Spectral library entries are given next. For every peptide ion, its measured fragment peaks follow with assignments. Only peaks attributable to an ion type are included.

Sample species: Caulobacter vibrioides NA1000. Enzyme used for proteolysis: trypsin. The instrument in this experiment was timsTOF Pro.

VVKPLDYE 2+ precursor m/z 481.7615
311.120 = 197 = y2,
326.167 = 230 = int(PLD),
426.151 = 85 = y3,
454.265 = 100 = int(KPLD),
472.759 = 166 = precursor-H2O++,
489.232 = 341 = int(PLDY),
537.373 = 89 = b5,
636.284 = 238 = y5,
652.401 = 175 = b6,
746.365 = 605 = y6-H2O,
764.379 = 999 = y6,
815.463 = 171 = b7,
863.449 = 201 = y7,
864.451 = 215 = y7 isotope
ID confidence: 99%

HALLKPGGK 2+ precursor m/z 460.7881
304.177 = 112 = b3-H2O,
322.190 = 153 = b3,
358.208 = 546 = y4,
451.783 = 179 = precursor-H2O++,
486.305 = 147 = y5,
563.358 = 71 = b5,
599.388 = 196 = y6,
712.467 = 684 = y7,
783.504 = 572 = y8,
920.564 = 999 = precursor
ID confidence: 99%